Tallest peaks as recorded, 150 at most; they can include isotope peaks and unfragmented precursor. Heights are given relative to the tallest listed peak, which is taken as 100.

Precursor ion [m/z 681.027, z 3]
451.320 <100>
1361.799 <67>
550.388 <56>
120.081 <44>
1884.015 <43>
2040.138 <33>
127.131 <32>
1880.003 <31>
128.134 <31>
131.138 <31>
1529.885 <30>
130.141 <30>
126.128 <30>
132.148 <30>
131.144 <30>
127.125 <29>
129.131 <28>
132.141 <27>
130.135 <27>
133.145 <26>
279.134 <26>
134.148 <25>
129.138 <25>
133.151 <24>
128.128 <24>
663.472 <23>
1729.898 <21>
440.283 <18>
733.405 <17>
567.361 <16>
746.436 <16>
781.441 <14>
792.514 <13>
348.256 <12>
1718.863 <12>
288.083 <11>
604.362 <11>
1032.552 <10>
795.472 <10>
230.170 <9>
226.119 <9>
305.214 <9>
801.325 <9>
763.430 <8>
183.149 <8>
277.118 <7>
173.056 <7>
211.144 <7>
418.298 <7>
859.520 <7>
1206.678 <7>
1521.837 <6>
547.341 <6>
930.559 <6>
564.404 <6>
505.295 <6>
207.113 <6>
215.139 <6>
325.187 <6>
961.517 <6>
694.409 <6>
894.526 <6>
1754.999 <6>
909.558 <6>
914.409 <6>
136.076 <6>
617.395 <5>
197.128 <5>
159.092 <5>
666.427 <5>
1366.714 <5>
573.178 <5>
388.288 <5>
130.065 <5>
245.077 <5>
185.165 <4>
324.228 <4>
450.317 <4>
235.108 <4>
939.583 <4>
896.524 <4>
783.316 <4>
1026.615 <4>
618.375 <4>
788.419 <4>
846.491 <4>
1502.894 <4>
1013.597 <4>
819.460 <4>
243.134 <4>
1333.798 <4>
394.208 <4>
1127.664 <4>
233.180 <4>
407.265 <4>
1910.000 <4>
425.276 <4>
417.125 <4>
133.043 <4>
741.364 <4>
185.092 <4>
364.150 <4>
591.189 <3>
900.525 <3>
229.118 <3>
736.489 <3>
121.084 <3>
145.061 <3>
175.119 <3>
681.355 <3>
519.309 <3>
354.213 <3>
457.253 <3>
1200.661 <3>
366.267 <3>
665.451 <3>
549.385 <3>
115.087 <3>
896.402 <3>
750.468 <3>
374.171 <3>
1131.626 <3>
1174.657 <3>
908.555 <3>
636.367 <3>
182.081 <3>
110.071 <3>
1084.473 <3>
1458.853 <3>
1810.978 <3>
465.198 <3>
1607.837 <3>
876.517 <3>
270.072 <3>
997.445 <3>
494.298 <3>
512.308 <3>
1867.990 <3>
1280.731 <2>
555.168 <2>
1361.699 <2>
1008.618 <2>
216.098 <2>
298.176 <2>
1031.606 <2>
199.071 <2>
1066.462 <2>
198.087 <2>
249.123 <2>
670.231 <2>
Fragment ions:
451.320,y1
550.388,y2
663.472,y3
792.514,y4
939.583,y5
1026.615,y6
1127.664,y7
173.056,b2
288.083,b3
417.125,b4
591.189,b6
801.325,b8
914.409,b9
505.295,y6-NH3++
270.072,b3-H2O
573.178,b6-H2O
670.231,b7-H2O
783.316,b8-H2O
896.402,b9-H2O
997.445,b10-H2O
1084.473,b11-H2O
145.061,a2
298.176,int(SPI)
324.228,int(PIL)
364.150,int(SFE)
425.276,int(PILT)
465.198,int(TSFE)
512.308,int(PILTS)
120.081,immonium F
305.214,intact tag
126.128,tag reporter
127.125,tag reporter
127.131,tag reporter
128.128,tag reporter
128.134,tag reporter
129.131,tag reporter
129.138,tag reporter
130.135,tag reporter
130.141,tag reporter
131.138,tag reporter
131.144,tag reporter
132.141,tag reporter
132.148,tag reporter
133.145,tag reporter
133.151,tag reporter
134.148,tag reporter
121.084,immonium F isotope
Possible sequences:
* DGDESSPILTSFELVK(tmtpro), high
Mods: a TMTpro tag on K16; Formula: C84[13C]7H146N18[15N]2O32; Calculated mass: 2040.0588 Da; Backbone bonds with an ion: 12 of 15; Protein match: Phosphatidylinositol 3-kinase catalytic subunit type 3 (Pik3c3, O88763); Location: 239-254; Species: Rattus norvegicus

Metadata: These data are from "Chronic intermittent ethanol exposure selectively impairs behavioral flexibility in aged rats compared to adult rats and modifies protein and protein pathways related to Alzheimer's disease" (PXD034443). In terms of species, the sample is from Rattus norvegicus. The sample: material: hippocampus; time: young adult (8 weeks old at start); tmt mix: ethanol gavage and water gavage rats; fraction: 18. Cleavage enzyme: trypsin. Analysis was carried out on Q Exactive HF.